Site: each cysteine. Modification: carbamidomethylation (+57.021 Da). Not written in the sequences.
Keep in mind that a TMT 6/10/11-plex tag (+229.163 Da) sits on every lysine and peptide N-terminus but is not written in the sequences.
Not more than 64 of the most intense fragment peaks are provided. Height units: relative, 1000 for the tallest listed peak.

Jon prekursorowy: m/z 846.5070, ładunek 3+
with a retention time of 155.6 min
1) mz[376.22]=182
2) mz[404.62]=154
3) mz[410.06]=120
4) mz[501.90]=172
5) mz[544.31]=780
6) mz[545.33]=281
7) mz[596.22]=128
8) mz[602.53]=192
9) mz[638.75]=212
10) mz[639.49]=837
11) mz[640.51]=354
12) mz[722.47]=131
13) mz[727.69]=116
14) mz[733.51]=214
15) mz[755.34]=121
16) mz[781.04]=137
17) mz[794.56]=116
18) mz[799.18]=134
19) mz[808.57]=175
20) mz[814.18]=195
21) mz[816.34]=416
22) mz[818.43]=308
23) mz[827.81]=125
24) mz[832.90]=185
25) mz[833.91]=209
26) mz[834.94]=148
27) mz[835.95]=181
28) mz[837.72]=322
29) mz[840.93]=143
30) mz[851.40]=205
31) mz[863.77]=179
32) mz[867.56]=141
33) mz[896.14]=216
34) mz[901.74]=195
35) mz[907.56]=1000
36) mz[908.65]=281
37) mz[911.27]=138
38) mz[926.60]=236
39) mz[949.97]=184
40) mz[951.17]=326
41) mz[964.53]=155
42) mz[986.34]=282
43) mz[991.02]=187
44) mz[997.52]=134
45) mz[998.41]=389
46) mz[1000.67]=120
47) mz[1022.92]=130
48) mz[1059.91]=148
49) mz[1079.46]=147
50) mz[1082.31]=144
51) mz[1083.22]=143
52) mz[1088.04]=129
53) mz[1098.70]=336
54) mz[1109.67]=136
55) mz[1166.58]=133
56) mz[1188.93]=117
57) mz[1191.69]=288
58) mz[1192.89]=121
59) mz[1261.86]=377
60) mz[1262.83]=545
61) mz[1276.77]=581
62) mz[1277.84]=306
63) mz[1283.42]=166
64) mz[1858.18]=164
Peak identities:
- 376.22: y1
- 544.31: y3
- 545.33: y3 iso1
- 727.69: b13-H2O(2+)
- 808.57: b6
- 816.34: y13(2+)
- 835.95: b15(2+)
- 867.56: y5
- 907.56: b7
- 908.65: b7 iso1
- 949.97: y16(2+)
- 1261.86: b11
- 1276.77: y9
- 1277.84: y9 iso1
Top hit: LSPIPAVPASVPLQAWHPAK
Match probability: 90%
Not ruled out: none close
Theoretical neutral mass: 2536.4935 Da
Mass error: +2.2 ppm
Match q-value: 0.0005
Species: Homo sapiens
Neutral mass: 2536.499 Da
Stretches of unproven order: L1-I4, P5-A6, P8-V11, P12-A15, W16-H17, P18-A19

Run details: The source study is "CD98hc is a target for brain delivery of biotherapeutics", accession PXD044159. Sample: Homo sapiens. The proteins underwent trypsin digestion. These are CID spectra acquired on Orbitrap Fusion. Low-resolution MS/MS; allow 0.5 m/z on fragment masses.